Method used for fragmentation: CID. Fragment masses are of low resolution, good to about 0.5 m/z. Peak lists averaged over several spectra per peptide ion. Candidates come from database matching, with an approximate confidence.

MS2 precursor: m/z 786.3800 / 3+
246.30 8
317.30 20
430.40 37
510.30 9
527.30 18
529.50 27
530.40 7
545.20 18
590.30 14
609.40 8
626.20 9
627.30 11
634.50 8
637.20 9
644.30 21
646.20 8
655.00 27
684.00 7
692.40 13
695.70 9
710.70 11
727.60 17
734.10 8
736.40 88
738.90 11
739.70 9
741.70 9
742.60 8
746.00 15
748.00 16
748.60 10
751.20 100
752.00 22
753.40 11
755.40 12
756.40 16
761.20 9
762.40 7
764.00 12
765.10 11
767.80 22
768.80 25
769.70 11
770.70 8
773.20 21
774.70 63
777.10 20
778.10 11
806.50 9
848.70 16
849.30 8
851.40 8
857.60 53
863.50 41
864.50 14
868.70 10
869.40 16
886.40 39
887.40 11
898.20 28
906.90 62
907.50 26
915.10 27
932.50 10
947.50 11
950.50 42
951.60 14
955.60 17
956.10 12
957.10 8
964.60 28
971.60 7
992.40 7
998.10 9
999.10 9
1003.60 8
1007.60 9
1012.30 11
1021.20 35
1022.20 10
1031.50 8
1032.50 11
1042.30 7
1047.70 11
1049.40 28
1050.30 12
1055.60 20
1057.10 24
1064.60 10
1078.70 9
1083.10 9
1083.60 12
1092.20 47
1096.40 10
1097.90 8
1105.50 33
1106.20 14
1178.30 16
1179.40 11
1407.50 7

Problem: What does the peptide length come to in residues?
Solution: It has 21 residues.

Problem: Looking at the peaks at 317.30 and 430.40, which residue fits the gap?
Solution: Spacing 113.10 -> leucine or isoleucine (L/I), residue mass 113.08.

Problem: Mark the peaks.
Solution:
y2 +AR: 246.30
y3 +A: 317.30
y4 +L: 430.40
y5 +V: 529.50
y6 +Y: 692.40
y7 +N: 806.50
y8 +G: 863.50
y9 +S: 950.50
y10 +Q: 1078.70
y12^2+ +ET: 655.00
y13^2+ +Y: 736.40
y15^2+ +EL: 857.60
y16^2+ +V: 906.90
y19^2+ +DTV: 1064.60
b5: 545.20
b6 +V: 644.30
b7 +E: 773.20
b8 +L: 886.40
b9 +Y: 1049.40
b12 +ETQ: 1407.50
b13^2+ +S: 748.00
b16^2+ +GNY: 915.10
b17^2+ +V: 964.60
b18^2+ +L: 1021.20
b20^2+ +AA: 1092.20
y9-H2O: 932.50
b5-H2O: 527.30
b6-H2O: 626.20
b6-NH3: 627.30
b7-H2O: 755.40
b8-NH3: 869.40
b9-H2O: 1031.50
b9-NH3: 1032.50
b17-H2O^2+: 955.60
y5 isotope: 530.40
y8 isotope: 864.50
b8 isotope: 887.40
y9 isotope: 951.60
b9 isotope: 1050.30

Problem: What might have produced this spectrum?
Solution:
1. DNDTVVELYETQSGNYVLAAR, 0.99

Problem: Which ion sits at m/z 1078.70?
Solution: That peak, m/z 1078.70, is y10: the last 10 residues (QSGNYVLAAR), charge 1+.

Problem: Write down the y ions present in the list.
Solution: y2, y3, y4, y5, y6, y7, y8, y9, y10, y12, y13, y15, y16 and y19.

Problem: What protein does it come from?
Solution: Fatty acid synthase subunit beta (fas1, Q9UUG0), residues 1199 to 1219.